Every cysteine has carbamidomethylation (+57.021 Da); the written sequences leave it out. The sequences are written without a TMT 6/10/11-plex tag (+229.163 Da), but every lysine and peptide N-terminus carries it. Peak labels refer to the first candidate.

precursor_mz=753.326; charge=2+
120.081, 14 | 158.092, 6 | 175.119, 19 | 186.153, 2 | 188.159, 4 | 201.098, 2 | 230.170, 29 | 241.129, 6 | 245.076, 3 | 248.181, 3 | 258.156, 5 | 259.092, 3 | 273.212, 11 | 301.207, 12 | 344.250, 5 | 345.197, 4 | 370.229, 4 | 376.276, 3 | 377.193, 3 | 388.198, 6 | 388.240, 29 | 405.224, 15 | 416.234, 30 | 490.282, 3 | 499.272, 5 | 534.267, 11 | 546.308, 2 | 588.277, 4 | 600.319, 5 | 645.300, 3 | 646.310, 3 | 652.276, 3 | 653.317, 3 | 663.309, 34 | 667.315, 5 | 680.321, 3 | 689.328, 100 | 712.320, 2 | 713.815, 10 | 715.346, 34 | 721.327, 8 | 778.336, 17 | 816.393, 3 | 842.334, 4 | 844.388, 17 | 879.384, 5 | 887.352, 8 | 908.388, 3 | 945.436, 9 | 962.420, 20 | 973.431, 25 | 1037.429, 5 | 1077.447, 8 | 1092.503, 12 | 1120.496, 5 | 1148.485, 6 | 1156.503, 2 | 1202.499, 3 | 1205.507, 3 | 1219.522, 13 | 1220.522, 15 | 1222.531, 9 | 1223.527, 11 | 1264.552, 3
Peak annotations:
175.119,y1
842.334,y6
301.207,b1
416.234,b2
908.388,b6
1037.429,b7
158.092,y1-NH3
258.156,y2-CH4SO
405.224,y3-CH4SO
534.267,y4-CH4SO
663.309,y5-CH4SO
778.336,y6-CH4SO
879.384,y7-CH4SO
499.272,b3-CH4SO
600.319,b4-CH4SO
646.310,b4-H2O
715.346,b5-CH4SO
844.388,b6-CH4SO
973.431,b7-CH4SO
1120.496,b8-CH4SO
273.212,a1
388.240,a2
721.327,parent-CH4SO^2+
120.081,imm(F)
230.170,tag ion
Peptide matches:
1. ADM[Oxidation]TDEEFM[Oxidation]R (near certain, 99%)
Formula: C58[13C]4H97N14[15N]O24S2 | Calculated monoisotopic mass: 1504.6377 Da | Intensity explained: 53% | Backbone bonds with an ion: 6 of 9 | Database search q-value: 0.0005 | Protein: Protein bassoon (Bsn, O88778) | Position in protein: 831-840 | Order taken from the database: M3-T4, D5-E6, F8-M9

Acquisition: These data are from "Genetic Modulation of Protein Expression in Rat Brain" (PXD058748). The sample was taken from Rattus norvegicus. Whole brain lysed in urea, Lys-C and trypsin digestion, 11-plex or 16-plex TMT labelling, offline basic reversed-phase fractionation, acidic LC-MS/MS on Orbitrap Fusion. Experimental condition: material: whole brain. Digestion was done with trypsin. Which instrument and fragmentation? Orbitrap Fusion and HCD.